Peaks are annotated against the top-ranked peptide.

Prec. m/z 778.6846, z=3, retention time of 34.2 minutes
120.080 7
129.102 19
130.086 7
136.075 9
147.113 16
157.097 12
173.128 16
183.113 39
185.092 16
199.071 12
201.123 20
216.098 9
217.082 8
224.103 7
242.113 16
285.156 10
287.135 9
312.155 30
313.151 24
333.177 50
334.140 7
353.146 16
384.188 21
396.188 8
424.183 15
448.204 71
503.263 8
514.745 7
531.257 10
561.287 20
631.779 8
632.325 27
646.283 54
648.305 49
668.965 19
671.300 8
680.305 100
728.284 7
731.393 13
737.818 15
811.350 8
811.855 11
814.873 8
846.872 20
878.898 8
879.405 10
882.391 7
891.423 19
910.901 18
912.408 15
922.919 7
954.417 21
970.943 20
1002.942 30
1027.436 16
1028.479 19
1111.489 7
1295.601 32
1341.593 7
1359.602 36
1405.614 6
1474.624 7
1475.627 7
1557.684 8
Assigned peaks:
y1 147.11
y3 333.18
y4 448.20
y5 561.29
y6 632.33
y7 731.39
y8 891.42
y9 1028.48
y9²⁺ 514.75
y11²⁺ 631.78
y12 1359.60
y12²⁺ 680.31
y13 1474.62
y13²⁺ 737.82
y14²⁺ 811.35
y15²⁺ 846.87
y16²⁺ 882.39
y17²⁺ 910.90
y18²⁺ 954.42
y19²⁺ 1002.94
y19³⁺ 668.97
b2 201.12
y1-H2O 129.10
y1-NH3 130.09
y12-CH4SO 1295.60
y12-H2O 1341.59
y12-CH4SO²⁺ 648.31
y12-H2O²⁺ 671.30
y15-CH4SO²⁺ 814.87
y17-CH4SO²⁺ 878.90
y19-CH4SO²⁺ 970.94
b2-H2O 183.11
b3-H2O 312.16
a2 173.13
int. PS-CO 157.10
int. PS 185.09
int. SE-H2O 199.07
int. SGA 216.10
int. SE 217.08
int. PSG-H2O 224.10
int. PSG 242.11
int. SGAA 287.14
int. PSGA 313.15
int. AFD 334.14
int. PSGAA 384.19
int. PSGAAF 531.26
int. PSM[Oxidation]HC[Carbamidomethyl]V 728.28
imm. F 120.08
y14²⁺ isotope 811.86
y17-CH4SO²⁺ isotope 879.41
y13 isotope 1475.63
Call: ISEPSGAAFDPSM[Oxidation]HC[Carbamidomethyl]VALN[Deamidated]GEK (99%)
Error: +0.7 ppm
Explained intensity: 85%
Bond coverage: 18 of 21
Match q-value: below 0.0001
Neutral mass: 2333.032 Da
Order not fixed by the main ion series: I1-S2, S12-M13, G20-E21

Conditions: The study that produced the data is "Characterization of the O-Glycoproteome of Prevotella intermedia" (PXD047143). The sample was sourced from Prevotella intermedia ATCC 25611 = DSM 20706. Experimental condition: strain: ATCC 25611. Digestion: trypsin. Analysis was carried out on Orbitrap Fusion Lumos.